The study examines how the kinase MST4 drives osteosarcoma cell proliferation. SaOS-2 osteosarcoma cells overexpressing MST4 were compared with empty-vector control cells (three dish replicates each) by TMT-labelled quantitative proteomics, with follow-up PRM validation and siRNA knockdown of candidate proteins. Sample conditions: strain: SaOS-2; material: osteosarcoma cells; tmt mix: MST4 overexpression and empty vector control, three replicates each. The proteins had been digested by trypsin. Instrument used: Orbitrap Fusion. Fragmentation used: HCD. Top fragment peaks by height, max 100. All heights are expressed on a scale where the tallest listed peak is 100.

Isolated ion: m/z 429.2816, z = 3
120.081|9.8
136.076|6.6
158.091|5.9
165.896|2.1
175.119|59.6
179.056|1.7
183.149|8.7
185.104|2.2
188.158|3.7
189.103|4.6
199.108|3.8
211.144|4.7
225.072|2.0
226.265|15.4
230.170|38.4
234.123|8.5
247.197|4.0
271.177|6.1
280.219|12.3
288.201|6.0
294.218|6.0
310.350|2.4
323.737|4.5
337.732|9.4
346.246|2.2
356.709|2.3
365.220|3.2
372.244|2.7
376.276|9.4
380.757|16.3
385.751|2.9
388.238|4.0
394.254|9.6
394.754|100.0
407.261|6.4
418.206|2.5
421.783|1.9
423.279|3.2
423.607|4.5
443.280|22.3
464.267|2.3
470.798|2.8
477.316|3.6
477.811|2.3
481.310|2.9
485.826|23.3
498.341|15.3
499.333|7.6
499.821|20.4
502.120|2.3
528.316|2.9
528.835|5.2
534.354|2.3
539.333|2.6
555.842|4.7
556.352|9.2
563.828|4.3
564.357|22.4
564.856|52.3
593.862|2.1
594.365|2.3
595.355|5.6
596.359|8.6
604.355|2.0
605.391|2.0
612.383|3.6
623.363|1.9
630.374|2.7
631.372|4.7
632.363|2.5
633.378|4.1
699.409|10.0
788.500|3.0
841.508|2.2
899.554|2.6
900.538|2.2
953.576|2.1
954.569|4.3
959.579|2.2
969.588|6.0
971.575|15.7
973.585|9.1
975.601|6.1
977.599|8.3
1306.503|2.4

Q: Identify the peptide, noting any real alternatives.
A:
#1 [TMT6plex]-K[TMT6plex]SNPIIR	confident

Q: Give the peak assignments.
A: 394.754 [b3^2+]; 175.119 [y1]; 230.170 [tag ion]; 443.280 [b4^2+]; 499.821 [b5^2+]; 498.341 [y4]; 699.409 [y6]; 337.732 [b2^2+]; 271.177 [y2-NH3]; 288.201 [y2]; 294.218 [b1^2+]; 158.091 [y1-NH3]; 595.355 [y5-NH3]; 423.607 [p-NH3^3+]; 612.383 [y5]; 423.279 [p-H2O^3+]; 788.500 [b3]; 385.751 [b3-H2O^2+]; 481.310 [y4-NH3]

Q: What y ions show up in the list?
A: y1, y2, y4, y5 and y6.

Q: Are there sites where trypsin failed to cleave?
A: Cleavage was missed after K1, for a total of 1.

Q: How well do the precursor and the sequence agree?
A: Theoretical m/z = 429.2834, thus error = -4.2 ppm.

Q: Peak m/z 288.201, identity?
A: m/z 288.201 represents y2, namely the last 2 residues (IR), charge 1+.